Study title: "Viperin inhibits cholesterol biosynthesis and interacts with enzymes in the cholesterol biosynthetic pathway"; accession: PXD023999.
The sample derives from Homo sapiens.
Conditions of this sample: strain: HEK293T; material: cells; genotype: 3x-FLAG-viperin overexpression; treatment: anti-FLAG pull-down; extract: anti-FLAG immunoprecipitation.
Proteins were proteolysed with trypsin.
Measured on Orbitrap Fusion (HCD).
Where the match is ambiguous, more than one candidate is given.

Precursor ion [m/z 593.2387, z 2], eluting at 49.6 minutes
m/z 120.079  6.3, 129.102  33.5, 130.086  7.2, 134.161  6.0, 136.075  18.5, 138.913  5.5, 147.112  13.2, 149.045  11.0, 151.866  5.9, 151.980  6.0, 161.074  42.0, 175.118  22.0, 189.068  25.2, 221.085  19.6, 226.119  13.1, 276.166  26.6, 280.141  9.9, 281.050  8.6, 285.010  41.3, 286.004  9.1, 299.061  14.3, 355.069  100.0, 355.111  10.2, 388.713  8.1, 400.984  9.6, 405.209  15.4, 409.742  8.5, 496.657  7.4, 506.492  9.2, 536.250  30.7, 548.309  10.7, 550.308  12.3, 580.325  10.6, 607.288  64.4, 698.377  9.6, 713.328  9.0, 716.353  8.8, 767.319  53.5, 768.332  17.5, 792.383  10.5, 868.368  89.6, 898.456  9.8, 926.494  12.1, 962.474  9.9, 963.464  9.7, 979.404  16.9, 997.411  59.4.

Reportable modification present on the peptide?
Yes, carbamidomethylation on C5.

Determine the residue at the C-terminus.
Arginine, R.

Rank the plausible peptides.
GMETC[Carbamidomethyl]AMETR
ID confidence: 99%

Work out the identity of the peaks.
a2: 161.074
y1: 175.118
b2: 189.068
y2: 276.166
y3: 405.209
y4: 536.250
y5: 607.288
y6: 767.319
y7: 868.368
y8-H2O: 979.404
y8: 997.411

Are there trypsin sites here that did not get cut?
No site was missed.

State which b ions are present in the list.
b2.

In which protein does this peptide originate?
Cleavage stimulation factor subunit 2 tau variant (CSTF2T, Q9H0L4), residues 437 to 446.